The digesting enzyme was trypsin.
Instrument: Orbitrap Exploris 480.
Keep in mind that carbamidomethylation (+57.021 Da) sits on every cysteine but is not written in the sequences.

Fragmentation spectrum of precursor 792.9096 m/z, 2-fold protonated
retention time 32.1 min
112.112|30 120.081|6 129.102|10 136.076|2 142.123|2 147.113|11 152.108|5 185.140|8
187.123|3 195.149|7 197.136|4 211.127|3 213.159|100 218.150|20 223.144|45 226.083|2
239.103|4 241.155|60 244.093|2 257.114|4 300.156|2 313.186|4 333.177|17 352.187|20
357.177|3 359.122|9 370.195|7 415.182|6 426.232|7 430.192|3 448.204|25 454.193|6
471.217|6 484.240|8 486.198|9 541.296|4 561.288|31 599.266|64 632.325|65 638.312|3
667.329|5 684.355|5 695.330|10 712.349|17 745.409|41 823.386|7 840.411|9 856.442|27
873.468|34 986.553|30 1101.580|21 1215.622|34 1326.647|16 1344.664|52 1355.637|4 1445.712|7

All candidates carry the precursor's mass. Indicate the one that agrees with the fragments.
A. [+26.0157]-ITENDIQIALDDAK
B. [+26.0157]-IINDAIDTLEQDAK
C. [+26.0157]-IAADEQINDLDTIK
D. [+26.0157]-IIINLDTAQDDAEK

Best fit: A
b and y ion matches: 19 for A, 4 for B, 2 for C and 2 for D.

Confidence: very likely
Fragment ions:
a1: 112.112
y1-H2O: 129.102
y1: 147.113
a2: 213.159
y2: 218.150
b2-H2O: 223.144
internal-EN-H2O: 226.083
b2: 241.155
internal-EN: 244.093
internal-ALD: 300.156
internal-QIA: 313.186
y3: 333.177
b3-H2O: 352.187
internal-DIQ: 357.177
internal-END: 359.122
b3: 370.195
internal-ALDD: 415.182
y4-H2O: 430.192
y4: 448.204
internal-NDIQ: 471.217
b4: 484.240
y5: 561.288
b5: 599.266
y6: 632.325
a6: 684.355
b6-NH3: 695.330
b6: 712.349
y7: 745.409
b7-NH3: 823.386
b7: 840.411
y8-NH3: 856.442
y8: 873.468
y9: 986.553
y10: 1101.580
y11: 1215.622
y12-H2O: 1326.647
y12: 1344.664
y13: 1445.712